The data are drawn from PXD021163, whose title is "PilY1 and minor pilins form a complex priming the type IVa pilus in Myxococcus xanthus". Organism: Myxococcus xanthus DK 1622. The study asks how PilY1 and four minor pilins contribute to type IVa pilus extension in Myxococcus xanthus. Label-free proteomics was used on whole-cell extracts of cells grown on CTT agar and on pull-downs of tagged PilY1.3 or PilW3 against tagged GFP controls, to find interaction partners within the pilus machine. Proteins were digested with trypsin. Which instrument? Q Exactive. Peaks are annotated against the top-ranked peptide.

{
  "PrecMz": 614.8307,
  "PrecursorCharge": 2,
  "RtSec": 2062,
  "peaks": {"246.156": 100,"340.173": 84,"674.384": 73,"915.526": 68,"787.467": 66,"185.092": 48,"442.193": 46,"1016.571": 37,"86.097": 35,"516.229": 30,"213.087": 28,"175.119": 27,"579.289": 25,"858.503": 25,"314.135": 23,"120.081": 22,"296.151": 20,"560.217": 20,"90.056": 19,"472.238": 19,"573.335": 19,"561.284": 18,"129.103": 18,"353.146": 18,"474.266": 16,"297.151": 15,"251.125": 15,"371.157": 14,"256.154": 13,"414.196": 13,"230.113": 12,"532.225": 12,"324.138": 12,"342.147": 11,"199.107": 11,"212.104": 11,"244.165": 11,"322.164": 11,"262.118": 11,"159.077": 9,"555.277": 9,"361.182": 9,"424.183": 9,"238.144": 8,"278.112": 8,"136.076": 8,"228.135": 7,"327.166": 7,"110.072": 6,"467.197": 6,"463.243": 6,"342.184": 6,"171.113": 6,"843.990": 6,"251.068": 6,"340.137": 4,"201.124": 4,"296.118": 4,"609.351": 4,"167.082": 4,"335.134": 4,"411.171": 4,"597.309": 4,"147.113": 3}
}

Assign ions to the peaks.
| m/z | ion |
|---|---|
| 175.119 | y_1 |
| 246.156 | y_2 |
| 361.182 | y_3 |
| 474.266 | y_4 |
| 573.335 | y_5 |
| 674.384 | y_6 |
| 787.467 | y_7 |
| 858.503 | y_8 |
| 915.526 | y_9 |
| 1016.571 | y_10 |
| 213.087 | b_2 |
| 314.135 | b_3 |
| 371.157 | b_4 |
| 442.193 | b_5 |
| 555.277 | b_6 |
| 353.146 | b_4-H2O |
| 424.183 | b_5-H2O |
| 185.092 | a_2 |
| 414.196 | a_5 |
| 159.077 | int(TG) |
| 171.113 | int(PT-CO) |
| 199.107 | int(PT) |
| 201.124 | int(TV) |
| 212.104 | int(TGA-H2O) |
| 230.113 | int(TGA) |
| 327.166 | int(PTGA) |
| 86.097 | immonium L/I |

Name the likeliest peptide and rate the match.
DPTGAITVIDAR (confidence 0.99)